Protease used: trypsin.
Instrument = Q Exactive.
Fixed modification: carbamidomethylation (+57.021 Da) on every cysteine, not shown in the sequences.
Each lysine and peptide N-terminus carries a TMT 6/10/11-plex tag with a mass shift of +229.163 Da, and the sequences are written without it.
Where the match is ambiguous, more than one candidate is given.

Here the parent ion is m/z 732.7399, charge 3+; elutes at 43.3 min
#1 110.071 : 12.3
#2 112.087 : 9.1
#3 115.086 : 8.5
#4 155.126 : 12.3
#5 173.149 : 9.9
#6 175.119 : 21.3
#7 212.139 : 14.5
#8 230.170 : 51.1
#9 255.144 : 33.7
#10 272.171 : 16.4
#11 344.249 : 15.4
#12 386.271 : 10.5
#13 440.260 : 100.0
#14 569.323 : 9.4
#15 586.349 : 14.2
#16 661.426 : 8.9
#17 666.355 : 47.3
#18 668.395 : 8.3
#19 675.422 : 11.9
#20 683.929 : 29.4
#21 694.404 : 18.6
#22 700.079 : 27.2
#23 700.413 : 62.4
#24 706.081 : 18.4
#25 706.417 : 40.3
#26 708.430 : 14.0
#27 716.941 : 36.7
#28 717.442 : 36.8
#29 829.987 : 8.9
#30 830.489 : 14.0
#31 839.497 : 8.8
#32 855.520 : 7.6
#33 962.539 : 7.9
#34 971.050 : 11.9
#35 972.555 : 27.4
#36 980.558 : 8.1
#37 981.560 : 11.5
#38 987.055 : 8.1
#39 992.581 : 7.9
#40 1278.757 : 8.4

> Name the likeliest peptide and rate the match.
* RAEVLGHKT[+79.9663]PEPAPR - 99%

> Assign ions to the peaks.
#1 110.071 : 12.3 immonium H
#2 112.087 : 9.1 immonium R-NH3
#3 115.086 : 8.5 ?
#4 155.126 : 12.3 ?
#5 173.149 : 9.9 ?
#6 175.119 : 21.3 y1
#7 212.139 : 14.5 ?
#8 230.170 : 51.1 whole tag
#9 255.144 : 33.7 y2-NH3
#10 272.171 : 16.4 y2
#11 344.249 : 15.4 ?
#12 386.271 : 10.5 b1
#13 440.260 : 100.0 y4
#14 569.323 : 9.4 b3-NH3
#15 586.349 : 14.2 b3
#16 661.426 : 8.9 ?
#17 666.355 : 47.3 y6
#18 668.395 : 8.3 b4-NH3
#19 675.422 : 11.9 b8^2
#20 683.929 : 29.4 ?
#21 694.404 : 18.6 ?
#22 700.079 : 27.2 parent-H3PO4^3
#23 700.413 : 62.4 parent-H3PO4^3 M+1
#24 706.081 : 18.4 ?
#25 706.417 : 40.3 ?
#26 708.430 : 14.0 ?
#27 716.941 : 36.7 b9-H3PO4^2
#28 717.442 : 36.8 b9-H3PO4^2 M+1
#29 829.987 : 8.9 b11-H3PO4^2
#30 830.489 : 14.0 b11-H3PO4^2 M+1
#31 839.497 : 8.8 ?
#32 855.520 : 7.6 b6
#33 962.539 : 7.9 ?
#34 971.050 : 11.9 ?
#35 972.555 : 27.4 ?
#36 980.558 : 8.1 ?
#37 981.560 : 11.5 ?
#38 987.055 : 8.1 ?
#39 992.581 : 7.9 b7
#40 1278.757 : 8.4 ?

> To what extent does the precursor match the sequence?
The calculated value is m/z 732.7400, and the resulting error is -0.1 ppm.